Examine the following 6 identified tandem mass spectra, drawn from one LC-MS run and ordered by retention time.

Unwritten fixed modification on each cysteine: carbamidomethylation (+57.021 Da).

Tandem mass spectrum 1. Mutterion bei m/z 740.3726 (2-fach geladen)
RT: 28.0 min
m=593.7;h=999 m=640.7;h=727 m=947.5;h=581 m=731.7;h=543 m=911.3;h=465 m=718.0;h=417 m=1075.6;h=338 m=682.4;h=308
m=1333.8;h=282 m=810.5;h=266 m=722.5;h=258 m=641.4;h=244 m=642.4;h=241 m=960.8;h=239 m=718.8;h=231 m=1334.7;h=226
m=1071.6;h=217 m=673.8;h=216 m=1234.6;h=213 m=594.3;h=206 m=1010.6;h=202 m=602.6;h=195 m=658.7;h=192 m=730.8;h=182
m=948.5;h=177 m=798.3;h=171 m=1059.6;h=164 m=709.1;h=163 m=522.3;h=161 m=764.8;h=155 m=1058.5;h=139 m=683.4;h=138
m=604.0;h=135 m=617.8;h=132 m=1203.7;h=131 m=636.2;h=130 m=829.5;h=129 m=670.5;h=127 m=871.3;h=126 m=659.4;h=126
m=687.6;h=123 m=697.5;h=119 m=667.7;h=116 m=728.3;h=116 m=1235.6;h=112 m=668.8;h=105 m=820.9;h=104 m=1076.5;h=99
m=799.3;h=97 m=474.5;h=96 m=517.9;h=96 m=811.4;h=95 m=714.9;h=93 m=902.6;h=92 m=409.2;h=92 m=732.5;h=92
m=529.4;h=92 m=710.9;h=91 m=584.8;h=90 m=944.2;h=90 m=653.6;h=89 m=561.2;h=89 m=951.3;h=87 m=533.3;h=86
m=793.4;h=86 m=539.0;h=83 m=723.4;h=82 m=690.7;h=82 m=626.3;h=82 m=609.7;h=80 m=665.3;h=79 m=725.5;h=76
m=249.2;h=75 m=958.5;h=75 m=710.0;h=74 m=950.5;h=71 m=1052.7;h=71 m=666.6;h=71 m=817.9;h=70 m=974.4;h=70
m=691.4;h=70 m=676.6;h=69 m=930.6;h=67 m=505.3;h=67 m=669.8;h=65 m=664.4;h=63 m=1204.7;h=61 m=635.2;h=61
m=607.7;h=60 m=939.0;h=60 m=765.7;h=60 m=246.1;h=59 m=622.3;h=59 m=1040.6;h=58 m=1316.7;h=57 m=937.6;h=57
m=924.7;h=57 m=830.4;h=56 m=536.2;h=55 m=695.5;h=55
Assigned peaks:
  246.1 y2
  409.2 y3
  522.3 y4
  682.4 y5
  810.5 y6
  947.5 y7
  474.5 y7²⁺
  1075.6 y8
  1203.7 y9
  533.3 b4
  670.5 b5
  958.5 b7
  1071.6 b8
  1234.6 b9
  1333.8 b10
  664.4 y5-H2O
  793.4 y6-NH3
  249.2 a2
  731.7 parent-H2O²⁺
  683.4 y5+i
  811.4 y6+i
  948.5 y7+i
  1076.5 y8+i
  1204.7 y9+i
  1235.6 b9+i
  1334.7 b10+i
Call: YLQQHQCLYVK
Certainty: 99%
Other contenders: none

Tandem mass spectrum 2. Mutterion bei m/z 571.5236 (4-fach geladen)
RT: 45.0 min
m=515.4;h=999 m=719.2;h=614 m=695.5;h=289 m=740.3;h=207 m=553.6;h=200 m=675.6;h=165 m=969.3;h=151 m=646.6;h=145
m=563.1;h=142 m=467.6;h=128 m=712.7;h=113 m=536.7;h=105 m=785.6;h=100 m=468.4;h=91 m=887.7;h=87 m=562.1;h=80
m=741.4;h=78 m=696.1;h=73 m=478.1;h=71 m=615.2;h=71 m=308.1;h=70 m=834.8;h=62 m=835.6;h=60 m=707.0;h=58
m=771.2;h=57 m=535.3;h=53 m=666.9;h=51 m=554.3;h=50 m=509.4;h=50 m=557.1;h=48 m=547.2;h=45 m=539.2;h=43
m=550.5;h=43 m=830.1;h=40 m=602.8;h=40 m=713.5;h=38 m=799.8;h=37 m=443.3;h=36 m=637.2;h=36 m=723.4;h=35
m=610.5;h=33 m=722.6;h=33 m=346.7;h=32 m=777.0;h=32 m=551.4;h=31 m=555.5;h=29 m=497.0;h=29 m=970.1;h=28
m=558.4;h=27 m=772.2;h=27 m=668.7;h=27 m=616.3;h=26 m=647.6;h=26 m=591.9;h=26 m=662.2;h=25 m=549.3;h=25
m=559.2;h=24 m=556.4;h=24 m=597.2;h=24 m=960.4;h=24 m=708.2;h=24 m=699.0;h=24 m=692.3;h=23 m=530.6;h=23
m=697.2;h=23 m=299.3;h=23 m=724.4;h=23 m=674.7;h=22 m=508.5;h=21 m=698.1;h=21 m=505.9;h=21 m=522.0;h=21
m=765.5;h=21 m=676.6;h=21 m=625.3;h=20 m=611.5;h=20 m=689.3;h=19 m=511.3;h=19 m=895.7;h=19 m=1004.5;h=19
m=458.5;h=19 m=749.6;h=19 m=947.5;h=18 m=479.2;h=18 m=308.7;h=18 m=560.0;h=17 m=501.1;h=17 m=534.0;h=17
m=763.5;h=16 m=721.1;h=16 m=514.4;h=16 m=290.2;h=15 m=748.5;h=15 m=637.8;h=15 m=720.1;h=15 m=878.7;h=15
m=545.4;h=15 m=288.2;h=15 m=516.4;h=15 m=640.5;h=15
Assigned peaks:
  478.1 y4
  615.2 y5
  467.6 y8²⁺
  515.4 y13³⁺
  887.7 y15²⁺
  969.3 y16²⁺
  646.6 y16³⁺
  695.5 y17³⁺
  719.2 y18³⁺
  625.3 b5
  740.3 b6
  675.6 b11²⁺
  785.6 b13²⁺
  712.7 b18³⁺
  479.2 y4+i
  616.3 y5+i
  741.4 b6+i
Call: KAFYDDNRPIEYGVHSKDE
Certainty: 99%
Other contenders: none

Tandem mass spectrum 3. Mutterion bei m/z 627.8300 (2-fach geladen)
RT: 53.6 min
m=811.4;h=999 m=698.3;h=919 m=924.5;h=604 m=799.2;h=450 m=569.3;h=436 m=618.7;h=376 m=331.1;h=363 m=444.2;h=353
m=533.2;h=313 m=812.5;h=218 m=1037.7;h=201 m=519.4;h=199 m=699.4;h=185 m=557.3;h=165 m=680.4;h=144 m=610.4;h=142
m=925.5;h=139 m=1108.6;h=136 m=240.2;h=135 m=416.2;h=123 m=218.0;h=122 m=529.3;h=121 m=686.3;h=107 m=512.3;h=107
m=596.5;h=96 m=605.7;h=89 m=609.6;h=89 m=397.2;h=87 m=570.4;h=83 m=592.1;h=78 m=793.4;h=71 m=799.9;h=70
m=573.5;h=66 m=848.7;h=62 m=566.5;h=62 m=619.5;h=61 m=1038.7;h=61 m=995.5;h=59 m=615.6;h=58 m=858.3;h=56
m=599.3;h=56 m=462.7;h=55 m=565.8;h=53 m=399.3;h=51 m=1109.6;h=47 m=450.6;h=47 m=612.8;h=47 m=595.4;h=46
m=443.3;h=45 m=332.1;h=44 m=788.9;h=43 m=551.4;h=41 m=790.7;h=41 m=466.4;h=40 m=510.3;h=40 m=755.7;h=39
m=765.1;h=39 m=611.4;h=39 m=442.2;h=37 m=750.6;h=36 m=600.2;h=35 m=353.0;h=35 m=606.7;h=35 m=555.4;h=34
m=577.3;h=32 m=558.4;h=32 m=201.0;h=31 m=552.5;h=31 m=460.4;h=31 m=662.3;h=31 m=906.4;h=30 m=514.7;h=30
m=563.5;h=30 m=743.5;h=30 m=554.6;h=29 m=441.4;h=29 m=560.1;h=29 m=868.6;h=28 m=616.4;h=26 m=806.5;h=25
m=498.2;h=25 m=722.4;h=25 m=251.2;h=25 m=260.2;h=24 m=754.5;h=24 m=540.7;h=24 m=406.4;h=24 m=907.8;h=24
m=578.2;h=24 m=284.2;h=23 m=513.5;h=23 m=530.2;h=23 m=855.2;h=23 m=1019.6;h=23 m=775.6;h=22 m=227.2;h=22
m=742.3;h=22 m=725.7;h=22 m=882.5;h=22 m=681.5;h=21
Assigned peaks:
  260.2 y2
  397.2 y3
  512.3 y4
  569.3 y5
  698.3 y6
  811.4 y7
  924.5 y8
  1037.7 y9
  519.4 y9²⁺
  218.0 b2
  331.1 b3
  444.2 b4
  557.3 b5
  686.3 b6
  995.5 b9
  1108.6 b10
  551.4 y5-H2O
  680.4 y6-H2O
  793.4 y7-H2O
  1019.6 y9-H2O
  416.2 a4
  618.7 parent-H2O²⁺
  513.5 y4+i
  558.4 b5+i
  570.4 y5+i
  681.5 y6-H2O+i
  699.4 y6+i
  812.5 y7+i
  925.5 y8+i
  1038.7 y9+i
  1109.6 b10+i
Call: GCLLIEGDHLK
Certainty: 99%
Other contenders: none

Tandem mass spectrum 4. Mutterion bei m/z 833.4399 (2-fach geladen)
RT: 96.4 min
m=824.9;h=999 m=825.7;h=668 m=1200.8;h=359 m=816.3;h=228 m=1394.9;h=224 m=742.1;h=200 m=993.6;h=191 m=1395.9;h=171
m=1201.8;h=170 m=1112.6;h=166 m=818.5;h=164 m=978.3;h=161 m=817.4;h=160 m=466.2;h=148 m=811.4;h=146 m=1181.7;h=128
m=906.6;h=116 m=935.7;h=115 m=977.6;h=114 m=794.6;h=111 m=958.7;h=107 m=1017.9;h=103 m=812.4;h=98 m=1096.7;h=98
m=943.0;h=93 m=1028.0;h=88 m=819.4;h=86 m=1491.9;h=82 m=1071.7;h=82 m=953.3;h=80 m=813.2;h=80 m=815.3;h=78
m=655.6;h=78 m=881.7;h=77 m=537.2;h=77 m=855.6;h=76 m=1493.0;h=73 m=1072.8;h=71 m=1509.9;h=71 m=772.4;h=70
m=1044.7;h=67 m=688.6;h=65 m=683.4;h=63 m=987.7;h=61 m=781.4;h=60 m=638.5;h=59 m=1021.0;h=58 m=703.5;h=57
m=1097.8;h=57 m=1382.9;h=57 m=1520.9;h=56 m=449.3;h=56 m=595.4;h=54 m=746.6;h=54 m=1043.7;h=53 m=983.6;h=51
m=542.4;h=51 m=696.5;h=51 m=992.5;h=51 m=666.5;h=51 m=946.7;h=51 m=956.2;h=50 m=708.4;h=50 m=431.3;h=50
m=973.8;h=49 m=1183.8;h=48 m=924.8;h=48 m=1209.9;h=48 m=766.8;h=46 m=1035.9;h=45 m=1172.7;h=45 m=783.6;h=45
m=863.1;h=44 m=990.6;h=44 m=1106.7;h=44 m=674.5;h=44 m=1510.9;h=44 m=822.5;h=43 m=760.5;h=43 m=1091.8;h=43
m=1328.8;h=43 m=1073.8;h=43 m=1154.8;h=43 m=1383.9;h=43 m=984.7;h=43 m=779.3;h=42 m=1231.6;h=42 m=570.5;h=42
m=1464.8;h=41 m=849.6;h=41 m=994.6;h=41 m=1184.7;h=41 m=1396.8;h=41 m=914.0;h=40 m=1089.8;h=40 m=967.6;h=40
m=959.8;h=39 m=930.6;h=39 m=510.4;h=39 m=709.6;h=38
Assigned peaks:
  466.2 y3
  595.4 y4
  708.4 y5
  855.6 y6
  983.6 y7
  1096.7 y8
  1394.9 y11
  1509.9 y12
  570.5 b5
  683.4 b6
  811.4 b7
  958.7 b8
  1071.7 b9
  1200.8 b10
  1328.8 b11
  1491.9 b12
  449.3 y3-NH3
  666.5 b6-NH3
  794.6 b7-NH3
  1183.8 b10-NH3
  542.4 a5
  824.9 parent-H2O²⁺
  812.4 b7+i
  959.8 b8+i
  1097.8 y8+i
  1184.7 b10-NH3+i
  1201.8 b10+i
  1395.9 y11+i
  1493.0 b12+i
  1510.9 y12+i
Call: RDGQILQFIEQYR
Certainty: 99%
Other contenders: none

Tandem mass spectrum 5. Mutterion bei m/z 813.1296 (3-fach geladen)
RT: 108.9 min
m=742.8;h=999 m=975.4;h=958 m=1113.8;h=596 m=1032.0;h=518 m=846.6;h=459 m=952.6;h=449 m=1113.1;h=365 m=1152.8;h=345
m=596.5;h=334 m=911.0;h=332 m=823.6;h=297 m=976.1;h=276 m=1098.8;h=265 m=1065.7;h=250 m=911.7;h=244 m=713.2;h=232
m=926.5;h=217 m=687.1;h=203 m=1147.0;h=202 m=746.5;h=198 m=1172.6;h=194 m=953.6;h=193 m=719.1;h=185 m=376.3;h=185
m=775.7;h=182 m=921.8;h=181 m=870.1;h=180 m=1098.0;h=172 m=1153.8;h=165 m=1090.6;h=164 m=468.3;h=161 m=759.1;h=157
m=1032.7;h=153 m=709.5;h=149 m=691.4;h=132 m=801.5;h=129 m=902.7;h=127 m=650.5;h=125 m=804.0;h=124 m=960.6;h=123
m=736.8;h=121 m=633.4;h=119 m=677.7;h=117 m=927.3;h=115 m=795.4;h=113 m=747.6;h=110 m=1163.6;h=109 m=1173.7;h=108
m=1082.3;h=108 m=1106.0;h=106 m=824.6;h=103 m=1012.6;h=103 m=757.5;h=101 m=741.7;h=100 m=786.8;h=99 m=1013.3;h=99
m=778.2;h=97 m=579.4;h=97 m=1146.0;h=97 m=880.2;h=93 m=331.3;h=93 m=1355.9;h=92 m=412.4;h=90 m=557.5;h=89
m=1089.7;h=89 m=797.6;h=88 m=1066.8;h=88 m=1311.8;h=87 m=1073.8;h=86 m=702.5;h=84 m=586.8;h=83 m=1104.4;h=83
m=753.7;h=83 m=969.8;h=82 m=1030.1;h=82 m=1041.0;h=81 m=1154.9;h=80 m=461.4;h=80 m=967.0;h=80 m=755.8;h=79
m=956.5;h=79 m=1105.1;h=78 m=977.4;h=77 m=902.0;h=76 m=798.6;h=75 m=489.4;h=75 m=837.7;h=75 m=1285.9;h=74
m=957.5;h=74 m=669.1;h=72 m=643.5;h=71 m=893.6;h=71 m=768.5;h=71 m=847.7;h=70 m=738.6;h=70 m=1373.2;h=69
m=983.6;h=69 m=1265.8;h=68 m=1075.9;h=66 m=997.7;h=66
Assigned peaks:
  468.3 y4
  596.5 y5
  709.5 y6
  823.6 y7
  412.4 y7²⁺
  952.6 y8
  1065.7 y9
  1152.8 y10
  1265.8 y11
  633.4 y11²⁺
  741.7 y13²⁺
  846.6 y15²⁺
  911.0 y16²⁺
  975.4 y17²⁺
  1032.0 y18²⁺
  1113.1 y19²⁺
  742.8 y19³⁺
  376.3 b3
  489.4 b4
  746.5 b6
  1285.9 b11
  643.5 b11²⁺
  687.1 b12²⁺
  921.8 b16²⁺
  1089.7 b19²⁺
  579.4 y5-NH3
  837.7 y15-H2O²⁺
  747.6 b6+i
  824.6 y7+i
  953.6 y8+i
  1066.8 y9+i
  1153.8 y10+i
Call: LVYIKEPITDLSLENIQAHLK
Certainty: 99%
Other contenders: none

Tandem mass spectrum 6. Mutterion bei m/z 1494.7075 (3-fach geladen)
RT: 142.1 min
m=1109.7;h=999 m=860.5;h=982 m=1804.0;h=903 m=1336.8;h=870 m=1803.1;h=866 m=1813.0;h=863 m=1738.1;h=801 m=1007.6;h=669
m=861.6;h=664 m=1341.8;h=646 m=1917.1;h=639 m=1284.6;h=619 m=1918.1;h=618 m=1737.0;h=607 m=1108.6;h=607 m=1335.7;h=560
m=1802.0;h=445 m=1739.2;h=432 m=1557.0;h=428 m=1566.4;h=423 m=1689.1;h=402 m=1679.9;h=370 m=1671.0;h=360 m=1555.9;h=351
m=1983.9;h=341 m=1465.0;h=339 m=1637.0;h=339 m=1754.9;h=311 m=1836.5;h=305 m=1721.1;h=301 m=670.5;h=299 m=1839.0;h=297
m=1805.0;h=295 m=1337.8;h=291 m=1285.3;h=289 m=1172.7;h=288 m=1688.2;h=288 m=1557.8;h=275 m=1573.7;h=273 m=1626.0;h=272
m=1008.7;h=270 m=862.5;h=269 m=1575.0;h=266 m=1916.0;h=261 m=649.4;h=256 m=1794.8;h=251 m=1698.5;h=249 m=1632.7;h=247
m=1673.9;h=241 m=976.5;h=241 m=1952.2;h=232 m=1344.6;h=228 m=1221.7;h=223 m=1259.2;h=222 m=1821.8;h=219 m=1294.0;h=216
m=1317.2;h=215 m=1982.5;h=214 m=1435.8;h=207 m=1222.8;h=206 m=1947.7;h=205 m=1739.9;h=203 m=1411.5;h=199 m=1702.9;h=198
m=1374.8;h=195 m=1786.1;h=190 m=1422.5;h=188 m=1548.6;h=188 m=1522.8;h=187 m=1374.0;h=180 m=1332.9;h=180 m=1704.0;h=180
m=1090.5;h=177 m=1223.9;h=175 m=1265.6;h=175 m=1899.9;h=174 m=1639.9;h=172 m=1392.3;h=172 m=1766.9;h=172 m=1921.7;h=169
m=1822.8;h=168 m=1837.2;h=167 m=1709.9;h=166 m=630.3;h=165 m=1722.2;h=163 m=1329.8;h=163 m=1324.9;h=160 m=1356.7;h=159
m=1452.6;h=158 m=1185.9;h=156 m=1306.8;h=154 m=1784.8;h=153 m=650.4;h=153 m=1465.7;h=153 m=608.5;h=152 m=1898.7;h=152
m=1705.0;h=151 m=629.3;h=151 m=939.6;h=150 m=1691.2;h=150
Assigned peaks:
  649.4 y5
  860.5 y7
  1007.6 y8
  1108.6 y9
  1221.7 y10
  1335.7 y11
  1737.0 y15
  1284.6 y22²⁺
  976.5 b9
  1555.9 b14
  1702.9 b15
  1802.0 b16
  1916.0 b17
  1374.0 b24²⁺
  1688.2 b30²⁺
  1374.8 b13-H2O
  1008.7 y8+i
  1222.8 y10+i
  1704.0 b15+i
Call: VYKVDNAADLSESYFVNPENFEDVTNSVNITFPNPNQYK
Certainty: 90%
Other contenders: none

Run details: The biological material was derived from Staphylococcus aureus subsp. aureus str. Newman. Recorded for this sample: strain: Newman; material: cells; medium: chemically defined medium without methionine; treatment: methionine addition after methionine deprivation; dose: 10 mM methionine; time: 240 min after methionine addition; method: Orbitrap Elite, label-free. Proteolysis was carried out with trypsin. Fragmentation by CID. Low-resolution MS/MS; allow 0.5 m/z on fragment masses.